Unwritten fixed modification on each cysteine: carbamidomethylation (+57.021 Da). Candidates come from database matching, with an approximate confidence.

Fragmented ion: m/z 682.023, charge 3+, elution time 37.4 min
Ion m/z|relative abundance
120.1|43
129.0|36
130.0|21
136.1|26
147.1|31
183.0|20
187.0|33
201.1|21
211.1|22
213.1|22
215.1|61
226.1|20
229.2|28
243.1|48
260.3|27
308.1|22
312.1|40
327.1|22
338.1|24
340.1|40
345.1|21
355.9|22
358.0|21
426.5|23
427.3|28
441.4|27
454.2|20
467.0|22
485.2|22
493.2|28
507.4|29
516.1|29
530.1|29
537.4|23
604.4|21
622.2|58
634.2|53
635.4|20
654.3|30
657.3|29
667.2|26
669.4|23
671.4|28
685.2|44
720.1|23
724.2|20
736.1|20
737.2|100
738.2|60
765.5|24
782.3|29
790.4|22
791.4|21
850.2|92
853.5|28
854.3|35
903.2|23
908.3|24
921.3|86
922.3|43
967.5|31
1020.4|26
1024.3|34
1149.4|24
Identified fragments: 129.0 (y1-H2O+), 147.1 (y1+), 215.1 (a2+), 243.1 (b2+), 338.1 (b3-H2O+), 485.2 (b4+), 493.2 (y4+), 622.2 (y5+), 654.3 (b12++), 667.2 (b6-H2O+), 671.4 (y12-H2O++), 685.2 (b6+), 724.2 (y13++), 737.2 (y6+), 738.2 (y6+ M+1), 782.3 (b7+), 850.2 (y7+), 921.3 (y8+), 922.3 (y8+ M+1), 1020.4 (y9+), 1024.3 (b9+), 1149.4 (y10+)
Putative peptide: EIIELSPIEVAIDEMQSK
Estimated confidence: 0.99
Formula: C89H150N20O32S; Calculated mass: 2043.0446 Da; Explained intensity: 46%; Cleavages seen: 13 of 17; Source protein: Zizimin, isoform K (Ziz, M9PCG3); Protein positions: 2113-2130; Species: Drosophila melanogaster; Precursor neutral mass: 2043.047 Da; Order taken from the database: E1-I2, I3-E4, M15-S17

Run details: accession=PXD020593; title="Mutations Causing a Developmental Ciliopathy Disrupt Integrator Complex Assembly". The study covers Drosophila melanogaster and Homo sapiens. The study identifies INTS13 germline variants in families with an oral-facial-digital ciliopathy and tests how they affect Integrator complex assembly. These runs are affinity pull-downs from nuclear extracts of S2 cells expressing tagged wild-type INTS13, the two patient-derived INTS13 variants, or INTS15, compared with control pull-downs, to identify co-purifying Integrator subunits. For digestion, trypsin was used. MS used: Orbitrap Fusion. Expect fragment mass errors of up to 0.5 m/z.